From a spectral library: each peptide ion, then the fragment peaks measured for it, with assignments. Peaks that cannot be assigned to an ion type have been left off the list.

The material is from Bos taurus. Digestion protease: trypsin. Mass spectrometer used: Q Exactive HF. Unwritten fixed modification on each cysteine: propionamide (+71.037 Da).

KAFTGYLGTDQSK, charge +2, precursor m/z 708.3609
[
120.081 / 17 <immonium F>
129.102 / 100 <y1-H2O>
147.113 / 25 <y1>
191.118 / 31 <internal AF-CO>
200.139 / 16 <b2>
219.113 / 21 <internal AF>
234.144 / 25 <y2>
347.208 / 20 <b3>
430.244 / 12 <b4-H2O>
635.298 / 27 <y6>
699.356 / 17 <parent-H2O²⁺>
699.852 / 25 <parent-NH3²⁺>
748.378 / 34 <y7>
781.430 / 16 <b7>
968.460 / 39 <y9>
1069.509 / 34 <y10>
1216.570 / 38 <y11>
1287.619 / 25 <y12>
]
How sure: 99%

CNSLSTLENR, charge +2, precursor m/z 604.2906
[
84.045 / 13 <immonium E-H2O>
86.097 / 79 <immonium L/I>
102.055 / 12 <immonium E>
112.086 / 14 <immonium R-NH3>
147.058 / 41 <a1>
175.118 / 99 <y1>
272.070 / 19 <b2-NH3>
272.138 / 9 <y2-NH3>
289.099 / 49 <b2>
289.162 / 33 <y2>
358.117 / 24 <b3-H2O>
359.102 / 16 <b3-NH3>
376.128 / 28 <b3>
418.201 / 15 <y3>
531.285 / 16 <y4>
632.337 / 31 <y5>
702.340 / 10 <y6-NH3>
719.366 / 100 <y6>
832.452 / 35 <y7>
919.476 / 55 <y8>
]
How sure: 99%

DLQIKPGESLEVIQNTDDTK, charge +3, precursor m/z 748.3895
[
173.091 / 32 <y3-H2O²⁺>
201.124 / 100 <a2>
229.118 / 50 <b2>
248.160 / 46 <y2>
357.175 / 55 <b3>
363.187 / 21 <y3>
467.728 / 17 <y8²⁺>
470.258 / 41 <b4>
476.233 / 24 <b9-NH3²⁺>
561.254 / 19 <y5-H2O>
579.262 / 19 <y5>
677.399 / 21 <b6-H2O>
693.300 / 72 <y6>
803.349 / 18 <y7-H2O>
804.331 / 71 <y7-NH3>
821.362 / 52 <y7>
934.452 / 78 <y8>
951.463 / 92 <b9-NH3>
968.499 / 28 <b9>
1033.511 / 38 <y9>
1162.556 / 27 <y10>
1210.622 / 45 <b11>
1309.719 / 20 <b12>
]
How sure: 90%

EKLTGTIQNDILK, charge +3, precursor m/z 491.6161
[
102.055 / 32 <a1>
129.102 / 100 <y1-H2O>
130.087 / 39 <y1-NH3>
147.113 / 80 <y1>
177.113 / 22 <b3-H2O²⁺>
187.144 / 21 <y3²⁺>
240.134 / 21 <b2-H2O>
258.146 / 12 <b2>
260.197 / 29 <y2>
343.162 / 16 <internal NDI>
356.706 / 12 <y6-H2O²⁺>
358.136 / 13 <internal QND>
373.279 / 9 <y3>
454.270 / 10 <b4-H2O>
471.217 / 12 <internal IQND>
488.305 / 14 <y4>
511.287 / 8 <b5-H2O>
602.349 / 38 <y5>
612.336 / 36 <b6-H2O>
630.344 / 21 <b6>
712.400 / 17 <y6-H2O>
713.380 / 48 <y6-NH3>
730.407 / 57 <y6>
]
How sure: 99%